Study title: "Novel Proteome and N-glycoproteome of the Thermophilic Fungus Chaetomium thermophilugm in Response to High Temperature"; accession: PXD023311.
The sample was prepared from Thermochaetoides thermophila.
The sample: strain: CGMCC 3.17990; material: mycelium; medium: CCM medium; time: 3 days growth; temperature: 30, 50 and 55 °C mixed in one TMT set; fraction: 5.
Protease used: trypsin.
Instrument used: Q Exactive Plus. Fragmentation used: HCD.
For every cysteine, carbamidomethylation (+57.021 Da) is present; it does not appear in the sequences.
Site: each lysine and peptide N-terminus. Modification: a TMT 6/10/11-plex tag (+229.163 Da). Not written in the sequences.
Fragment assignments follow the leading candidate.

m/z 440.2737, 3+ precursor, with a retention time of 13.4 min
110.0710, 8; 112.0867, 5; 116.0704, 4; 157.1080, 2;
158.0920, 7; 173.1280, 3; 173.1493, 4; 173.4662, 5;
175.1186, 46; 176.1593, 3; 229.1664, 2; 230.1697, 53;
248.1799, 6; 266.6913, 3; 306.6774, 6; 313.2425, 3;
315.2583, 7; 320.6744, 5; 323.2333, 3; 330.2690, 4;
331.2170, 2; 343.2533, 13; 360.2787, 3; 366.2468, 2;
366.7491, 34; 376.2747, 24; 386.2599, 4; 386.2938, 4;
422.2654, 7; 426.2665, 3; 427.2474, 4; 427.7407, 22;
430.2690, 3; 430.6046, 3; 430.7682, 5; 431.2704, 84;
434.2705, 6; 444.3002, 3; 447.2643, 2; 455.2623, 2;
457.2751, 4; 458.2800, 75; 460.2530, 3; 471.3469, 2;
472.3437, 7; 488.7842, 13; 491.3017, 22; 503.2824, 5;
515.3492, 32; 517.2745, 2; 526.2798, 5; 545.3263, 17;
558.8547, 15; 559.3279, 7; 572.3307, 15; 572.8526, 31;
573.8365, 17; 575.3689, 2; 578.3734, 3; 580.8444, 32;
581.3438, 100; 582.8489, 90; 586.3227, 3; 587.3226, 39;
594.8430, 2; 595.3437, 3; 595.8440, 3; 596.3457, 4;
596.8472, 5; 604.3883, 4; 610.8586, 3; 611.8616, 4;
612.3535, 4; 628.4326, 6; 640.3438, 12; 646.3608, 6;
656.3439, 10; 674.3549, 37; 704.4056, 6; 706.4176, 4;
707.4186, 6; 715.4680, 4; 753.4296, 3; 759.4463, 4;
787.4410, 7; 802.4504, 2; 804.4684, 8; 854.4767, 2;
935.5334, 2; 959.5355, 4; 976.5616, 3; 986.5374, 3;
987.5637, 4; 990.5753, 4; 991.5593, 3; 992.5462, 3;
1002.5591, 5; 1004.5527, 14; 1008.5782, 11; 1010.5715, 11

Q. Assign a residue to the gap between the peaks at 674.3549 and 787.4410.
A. The gap comes to 113.0861. The residue that fits is leucine or isoleucine (L/I), residue mass 113.0841.

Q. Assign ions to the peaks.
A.
m/z 175.1186: y1
m/z 266.6913: y2²⁺
m/z 323.2333: y3²⁺
m/z 366.7491: y4²⁺
m/z 431.2704: y5²⁺
m/z 976.5616: y6
m/z 488.7842: y6²⁺
m/z 343.2533: b1
m/z 458.2800: b2
m/z 587.3226: b3
m/z 674.3549: b4
m/z 787.4410: b5
m/z 572.8526: b6²⁺
m/z 157.1080: y1-H2O
m/z 158.0920: y1-NH3
m/z 515.3492: y2-NH3
m/z 628.4326: y3-NH3
m/z 715.4680: y4-NH3
m/z 422.2654: y5-H2O²⁺
m/z 959.5355: y6-NH3
m/z 656.3439: b4-H2O
m/z 315.2583: a1
m/z 559.3279: a3
m/z 646.3608: a4
m/z 759.4463: a5
m/z 434.2705: precursor-H2O³⁺
m/z 471.3469: internal IK
m/z 112.0867: immonium R-NH3
m/z 230.1697: cleaved tag

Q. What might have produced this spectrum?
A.
1) LDESIKR, probability 0.99

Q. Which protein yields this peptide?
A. Probable Xaa-Pro aminopeptidase P (CTHT_0022480, G0S4E0, Chaetomium thermophilum), residues 226 to 232.

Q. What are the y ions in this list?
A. y1, y2, y3, y4, y5 and y6.